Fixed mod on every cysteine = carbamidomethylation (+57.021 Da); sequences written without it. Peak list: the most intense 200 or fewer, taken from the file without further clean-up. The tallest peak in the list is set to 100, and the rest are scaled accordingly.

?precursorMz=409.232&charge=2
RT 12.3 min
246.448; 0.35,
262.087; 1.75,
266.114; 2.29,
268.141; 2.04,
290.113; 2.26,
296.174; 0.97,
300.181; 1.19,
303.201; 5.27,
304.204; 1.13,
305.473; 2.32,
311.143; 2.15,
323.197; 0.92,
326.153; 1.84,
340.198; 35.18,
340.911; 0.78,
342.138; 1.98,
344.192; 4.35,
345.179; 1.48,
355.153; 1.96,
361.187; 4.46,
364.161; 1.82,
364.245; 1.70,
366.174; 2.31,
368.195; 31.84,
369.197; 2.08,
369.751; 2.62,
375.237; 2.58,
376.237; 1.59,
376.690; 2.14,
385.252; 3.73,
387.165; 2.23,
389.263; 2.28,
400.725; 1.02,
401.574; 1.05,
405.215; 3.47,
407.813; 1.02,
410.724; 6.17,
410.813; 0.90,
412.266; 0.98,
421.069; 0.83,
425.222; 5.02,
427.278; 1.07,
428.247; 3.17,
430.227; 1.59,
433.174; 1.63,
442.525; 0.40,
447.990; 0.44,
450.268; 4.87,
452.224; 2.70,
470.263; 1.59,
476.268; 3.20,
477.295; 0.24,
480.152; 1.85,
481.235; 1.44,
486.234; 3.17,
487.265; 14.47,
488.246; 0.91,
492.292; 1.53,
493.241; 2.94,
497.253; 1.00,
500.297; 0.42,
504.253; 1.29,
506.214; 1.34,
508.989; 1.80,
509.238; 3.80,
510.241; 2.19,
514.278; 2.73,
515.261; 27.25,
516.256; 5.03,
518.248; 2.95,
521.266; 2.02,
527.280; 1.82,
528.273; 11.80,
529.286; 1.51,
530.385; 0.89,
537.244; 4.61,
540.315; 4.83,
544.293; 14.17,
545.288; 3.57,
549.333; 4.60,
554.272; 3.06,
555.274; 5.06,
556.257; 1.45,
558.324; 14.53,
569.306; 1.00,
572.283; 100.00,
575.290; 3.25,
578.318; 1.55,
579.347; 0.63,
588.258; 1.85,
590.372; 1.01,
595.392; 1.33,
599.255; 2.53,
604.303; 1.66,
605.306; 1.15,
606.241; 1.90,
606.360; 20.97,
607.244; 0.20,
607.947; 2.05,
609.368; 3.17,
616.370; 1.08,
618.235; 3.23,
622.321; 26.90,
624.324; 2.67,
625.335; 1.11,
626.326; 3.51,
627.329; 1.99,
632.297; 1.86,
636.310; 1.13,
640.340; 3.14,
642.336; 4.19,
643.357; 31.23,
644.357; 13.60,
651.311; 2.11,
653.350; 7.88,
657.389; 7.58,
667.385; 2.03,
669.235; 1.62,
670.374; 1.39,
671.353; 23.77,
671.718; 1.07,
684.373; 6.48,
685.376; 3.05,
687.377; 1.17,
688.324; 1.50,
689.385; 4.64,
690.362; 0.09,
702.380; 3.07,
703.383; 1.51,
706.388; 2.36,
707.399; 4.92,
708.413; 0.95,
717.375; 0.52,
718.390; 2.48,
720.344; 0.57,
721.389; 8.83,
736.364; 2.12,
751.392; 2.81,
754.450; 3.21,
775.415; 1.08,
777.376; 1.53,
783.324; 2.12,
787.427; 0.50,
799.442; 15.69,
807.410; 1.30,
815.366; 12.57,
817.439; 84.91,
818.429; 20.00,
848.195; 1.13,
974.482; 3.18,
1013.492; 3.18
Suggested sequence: QT(-h2o)GVFGVK
Probability: 85%
Modified residues: dehydration on T2; Intensity explained: 42%
Identified fragments: [(303.201, "y3"), (450.268, "y4"), (549.333, "y5"), (606.360, "y6"), (689.385, "y7"), (368.195, "b4"), (515.261, "b5"), (572.283, "b6"), (671.353, "b7"), (497.253, "b5-H2O"), (554.272, "b6-H2O"), (653.350, "b7-H2O"), (340.198, "a4"), (487.265, "a5"), (643.357, "a7"), (400.725, "precursor-NH3²⁺"), (361.187, "GVFG internal"), (304.204, "y3 isotope"), (369.197, "b4 isotope"), (644.357, "a7 isotope")]

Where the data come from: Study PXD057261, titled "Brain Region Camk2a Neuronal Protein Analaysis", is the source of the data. Sample: Mus musculus. The digest was prepared with trypsin. Spectra from timsTOF Pro.